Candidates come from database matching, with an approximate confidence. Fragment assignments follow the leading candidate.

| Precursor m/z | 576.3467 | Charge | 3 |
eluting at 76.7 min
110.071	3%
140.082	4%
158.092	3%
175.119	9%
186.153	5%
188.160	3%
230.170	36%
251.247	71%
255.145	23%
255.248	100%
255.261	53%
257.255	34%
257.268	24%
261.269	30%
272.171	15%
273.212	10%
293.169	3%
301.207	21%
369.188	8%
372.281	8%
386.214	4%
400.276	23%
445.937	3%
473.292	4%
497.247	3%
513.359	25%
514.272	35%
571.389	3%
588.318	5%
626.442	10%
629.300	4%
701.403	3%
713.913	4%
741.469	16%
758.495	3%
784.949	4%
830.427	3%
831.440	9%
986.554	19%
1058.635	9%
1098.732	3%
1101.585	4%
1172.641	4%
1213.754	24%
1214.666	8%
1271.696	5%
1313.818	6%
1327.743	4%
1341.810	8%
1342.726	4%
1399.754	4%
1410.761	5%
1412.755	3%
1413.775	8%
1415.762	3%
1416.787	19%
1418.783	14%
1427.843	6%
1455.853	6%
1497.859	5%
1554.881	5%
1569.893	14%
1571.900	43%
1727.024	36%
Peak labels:
175.119,y1 +R
272.171,y2 +P
386.214,y3 +N
514.272,y4 +Q
629.300,y5 +D
986.554,y6 +K(tmt)
1101.585,y7 +D
1214.666,y8 +I
1327.743,y9 +L
713.913,y10^2 +V
301.207,b1 +(tmt)-A
400.276,b2 +V
513.359,b3 +L
626.442,b4 +I
741.469,b5 +D
1098.732,b6 +K(tmt)
1213.754,b7 +D
1341.810,b8 +Q
1455.853,b9 +N
158.092,y1-NH3
255.145,y2-NH3
369.188,y3-NH3
497.247,y4-NH3
273.212,a1
372.281,a2
1313.818,a8
1727.024,parent
588.318,int DK(tmt)D
701.403,int IDK(tmt)D
230.170,cleaved tag
Assignment: (tmt)-AVLIDK(tmt)DQNPR
Estimated confidence: firm, 99%
Next best: none
Monoisotopic mass: 1726.0143 Da
Precursor error: +2.3 ppm
Explained intensity: 43%
Backbone bonds with an ion: 10 of 10
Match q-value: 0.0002
Protein: 3-hydroxyisobutyryl-CoA hydrolase (A0A3Q2EJ06)
Taxon: Cyprinodon variegatus
Measured neutral mass: 1726.018 Da
Stretches of unproven order: none

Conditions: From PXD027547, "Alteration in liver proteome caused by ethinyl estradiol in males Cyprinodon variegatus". Taxonomy: Cyprinodon variegatus. Conditions of this sample: run type: fraction series; material: liver; sex: male; TMT mix: 5 ethinyl estradiol 100 ng/L pools and 5 solvent control (DMSO) pools; time: 7 days exposure. Protease used: trypsin. The data come from LTQ Orbitrap Elite.